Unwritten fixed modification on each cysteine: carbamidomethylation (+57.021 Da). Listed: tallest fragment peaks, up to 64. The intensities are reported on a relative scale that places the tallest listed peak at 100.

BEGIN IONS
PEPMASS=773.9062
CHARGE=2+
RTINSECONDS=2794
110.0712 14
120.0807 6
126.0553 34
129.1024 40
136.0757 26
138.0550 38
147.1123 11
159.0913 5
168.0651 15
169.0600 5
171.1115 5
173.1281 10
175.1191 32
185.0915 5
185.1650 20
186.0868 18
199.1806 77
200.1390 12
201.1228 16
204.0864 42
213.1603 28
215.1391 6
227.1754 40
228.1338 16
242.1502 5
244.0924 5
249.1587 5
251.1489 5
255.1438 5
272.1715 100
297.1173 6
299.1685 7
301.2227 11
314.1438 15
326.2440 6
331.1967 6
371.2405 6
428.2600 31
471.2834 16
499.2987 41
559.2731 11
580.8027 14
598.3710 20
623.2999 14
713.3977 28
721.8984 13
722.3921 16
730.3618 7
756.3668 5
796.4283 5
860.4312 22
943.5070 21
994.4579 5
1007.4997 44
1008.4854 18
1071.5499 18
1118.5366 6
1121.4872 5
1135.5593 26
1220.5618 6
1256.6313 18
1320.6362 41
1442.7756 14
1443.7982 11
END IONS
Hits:
* LIGQQFM[+15.9949]DVAGVPR	very high
Mods: oxidation on M7
Formula: C68H111N19O20S
Bond coverage: 11 of 13
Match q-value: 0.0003
Measured neutral mass: 1545.798 Da
Annotation: y2+ at 272.17 | a2+ at 199.18 | y9+ at 1007.50 | y12+ at 1320.64 | y5+ at 499.30 | b2+ at 227.18 | y1+ at 175.12 | y4+ at 428.26 | y7+ at 713.40 | y10+ at 1135.56 | y8+ at 860.43 | y9-CH4SO+ at 943.51 | y6+ at 598.37 | y12-CH4SO+ at 1256.63 | int GQ at 186.09 | int VAG at 228.13 | int GQQ at 314.14 | y10-H2O++ at 559.27 | y10-NH3+ at 1118.54 | F immonium at 120.08 | y3+ at 371.24 | y2-NH3+ at 255.14 | int IG at 171.11 | y8-CH4SO+ at 796.43

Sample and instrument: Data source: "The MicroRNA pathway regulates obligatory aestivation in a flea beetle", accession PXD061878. The sample was prepared from Psylliodes chrysocephalus. Proteolytic enzyme: trypsin. MS/MS on Q Exactive, fragmentation by HCD.